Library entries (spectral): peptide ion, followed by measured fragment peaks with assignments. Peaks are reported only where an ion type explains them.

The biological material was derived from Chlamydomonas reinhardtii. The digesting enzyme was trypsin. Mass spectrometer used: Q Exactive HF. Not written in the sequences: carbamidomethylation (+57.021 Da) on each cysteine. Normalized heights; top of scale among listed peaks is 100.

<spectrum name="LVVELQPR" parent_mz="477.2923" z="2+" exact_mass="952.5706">
<productMz>175.12 185.16 213.16 255.15 272.17 513.32 642.36 741.42</productMz>
<rel_int>20 13 8 6 9 21 47 100</rel_int>
<ion>"y1" "a2" "b2" "y2-NH3" "y2" "y4" "y5" "y6"</ion>
</spectrum>
Assignment confidence: secure, 99%